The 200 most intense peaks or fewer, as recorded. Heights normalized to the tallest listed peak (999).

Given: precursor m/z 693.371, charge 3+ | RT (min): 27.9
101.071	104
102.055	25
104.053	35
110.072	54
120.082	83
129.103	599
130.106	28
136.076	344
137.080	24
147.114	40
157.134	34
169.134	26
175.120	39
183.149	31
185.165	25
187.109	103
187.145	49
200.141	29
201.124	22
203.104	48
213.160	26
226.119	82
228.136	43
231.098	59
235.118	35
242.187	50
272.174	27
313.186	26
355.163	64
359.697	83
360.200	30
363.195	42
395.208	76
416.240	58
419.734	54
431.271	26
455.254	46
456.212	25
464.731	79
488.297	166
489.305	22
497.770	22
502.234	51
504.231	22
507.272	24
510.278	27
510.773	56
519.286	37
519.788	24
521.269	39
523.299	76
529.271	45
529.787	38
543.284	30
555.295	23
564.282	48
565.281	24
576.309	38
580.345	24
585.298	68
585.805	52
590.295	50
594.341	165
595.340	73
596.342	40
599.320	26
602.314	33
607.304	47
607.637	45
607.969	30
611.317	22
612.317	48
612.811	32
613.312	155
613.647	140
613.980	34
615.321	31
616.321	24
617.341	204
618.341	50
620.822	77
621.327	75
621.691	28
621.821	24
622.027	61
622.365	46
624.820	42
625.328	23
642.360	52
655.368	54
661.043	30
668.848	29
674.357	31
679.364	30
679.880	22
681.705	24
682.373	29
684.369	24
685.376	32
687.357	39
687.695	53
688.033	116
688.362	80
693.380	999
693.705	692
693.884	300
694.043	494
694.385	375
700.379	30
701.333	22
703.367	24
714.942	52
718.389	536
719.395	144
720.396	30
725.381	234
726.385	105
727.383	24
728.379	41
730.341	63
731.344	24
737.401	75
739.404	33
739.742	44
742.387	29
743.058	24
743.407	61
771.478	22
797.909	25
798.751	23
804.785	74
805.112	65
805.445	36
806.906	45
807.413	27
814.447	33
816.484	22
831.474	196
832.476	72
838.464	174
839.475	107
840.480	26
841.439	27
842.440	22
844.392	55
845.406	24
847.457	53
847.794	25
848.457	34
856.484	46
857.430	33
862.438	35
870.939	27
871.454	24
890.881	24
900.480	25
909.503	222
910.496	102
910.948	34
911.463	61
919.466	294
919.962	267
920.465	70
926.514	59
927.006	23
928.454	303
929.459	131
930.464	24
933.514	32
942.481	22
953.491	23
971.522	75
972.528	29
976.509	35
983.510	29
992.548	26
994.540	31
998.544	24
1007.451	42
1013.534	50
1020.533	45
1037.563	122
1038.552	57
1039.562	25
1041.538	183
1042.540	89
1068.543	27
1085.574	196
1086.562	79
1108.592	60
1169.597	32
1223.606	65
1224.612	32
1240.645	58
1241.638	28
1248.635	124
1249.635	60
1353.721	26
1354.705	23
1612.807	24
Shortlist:
* LNGTRADEAIQALMAKGYR, 0.99
Modifications: none | Formula: C88H148N28O28S | Calculated mass: 2077.0739 Da | Intensity explained: 25% | Backbone bonds with an ion: 11 of 18 | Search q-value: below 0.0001 | Protein match: CBS domain protein (DEACI_0430, A0A8S0WVR3) | Location: 187-205
Peak labels: 101.071 -> Imm-Q | 102.055 -> Imm-E | 104.053 -> Imm-M | 136.076 -> Imm-Y | 137.080 -> Imm-Y isotope | 175.120 -> y1 | 200.141 -> a2 | 228.136 -> b2 | 363.195 -> y6 2+ | 395.208 -> y3 | 419.734 -> y7 2+ | 455.254 -> y8 2+ | 456.212 -> b9-NH3 2+ | 464.731 -> b9 2+ | 510.773 -> y9-NH3 2+ | 519.286 -> y9 2+ | 519.788 -> y9 2+ isotope | 521.269 -> b10 2+ | 523.299 -> y4 | 585.298 -> b11 2+ | 585.805 -> b11 2+ isotope | 594.341 -> y5 | 595.340 -> y5 isotope | 620.822 -> b12 2+ | 621.327 -> b12 2+ isotope | 668.848 -> b13-NH3 2+ | 700.379 -> a7 | 725.381 -> y6 | 726.385 -> y6 isotope | 727.383 -> y6 2nd isotope | 728.379 -> b7 | 838.464 -> y7 | 839.475 -> y7 isotope | 840.480 -> y7 2nd isotope | 909.503 -> y8 | 928.454 -> b9 | 929.459 -> b9 isotope | 930.464 -> b9 2nd isotope | 1020.533 -> y9-NH3 | 1037.563 -> y9 | 1041.538 -> b10 | 1042.540 -> b10 isotope | 1169.597 -> b11 | 1223.606 -> b12-NH3 | 1224.612 -> b12-NH3 isotope | 1240.645 -> b12 | 1353.721 -> b13
Probable second peptide in the scan: KLPQEFIDNYLTEGGARK [z=3] - 147.114 -> y1 | 242.187 -> b2 | 488.297 -> y5 | 596.342 -> b5 | 617.341 -> y6 | 718.389 -> y7 | 831.474 -> y8 | 971.522 -> b8 | 994.540 -> y9 | 1085.574 -> b9 | 1248.635 -> b10 | 1612.807 -> y14

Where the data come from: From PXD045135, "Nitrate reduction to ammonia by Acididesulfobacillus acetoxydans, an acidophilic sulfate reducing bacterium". The sample under study is from Acididesulfobacillus acetoxydans. Cells sonicated, proteins reduced, alkylated, captured by protein aggregation capture, trypsin digested, C8 cleanup; nanoLC EASY-nLC1000 C18 50 min gradient, Orbitrap Exploris 480 DDA, MaxQuant LFQ. Sample details: strain: DSM 29876; material: cells; medium: anoxic basal medium with glycerol and yeast extract; time: mid-exponential phase; treatment: sulfate as electron acceptor (20 mM sulfate). Digestion enzyme: trypsin. Recorded with HCD fragmentation (instrument: Orbitrap Exploris 480).